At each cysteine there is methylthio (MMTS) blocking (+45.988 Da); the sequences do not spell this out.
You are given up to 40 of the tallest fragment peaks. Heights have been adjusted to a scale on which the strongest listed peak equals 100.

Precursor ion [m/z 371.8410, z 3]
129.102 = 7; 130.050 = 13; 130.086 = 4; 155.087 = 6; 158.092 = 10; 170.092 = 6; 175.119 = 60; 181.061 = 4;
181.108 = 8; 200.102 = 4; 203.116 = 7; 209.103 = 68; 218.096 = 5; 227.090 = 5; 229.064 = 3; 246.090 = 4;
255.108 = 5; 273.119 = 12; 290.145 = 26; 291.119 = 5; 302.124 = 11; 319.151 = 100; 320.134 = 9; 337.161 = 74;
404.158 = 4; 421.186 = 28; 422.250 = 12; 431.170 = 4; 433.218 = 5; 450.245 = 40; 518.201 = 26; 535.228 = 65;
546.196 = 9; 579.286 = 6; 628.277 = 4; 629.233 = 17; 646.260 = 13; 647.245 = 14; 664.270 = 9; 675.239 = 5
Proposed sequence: HAQLENMDR
Estimated probability: 99%
Modified residues: none; Intensity explained: 84%; Backbone bonds with an ion: 7 of 8; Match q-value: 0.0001; Neutral mass: 1112.501 Da; Stretches of unproven order: H1-A2
Explained peaks:
b3-H2O	319.151
b3	337.161
b2	209.103
y4	535.228
y1	175.119
b4	450.245
y3	421.186
y2	290.145
y4-NH3	518.201
y5-NH3	647.245
y5-H2O	646.260
a4	422.250
y2-NH3	273.119
y1-NH3	158.092
b3-NH3	320.134
y5	664.270
a2	181.108
b5	579.286
b4-NH3	433.218
int(NM-CO)	218.096
int(AQ)	200.102
int(NM)	246.090
y3-NH3	404.158

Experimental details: The sample was sourced from Marchantia polymorpha. Cleavage enzyme: trypsin. Setup: Orbitrap Exploris 480, HCD.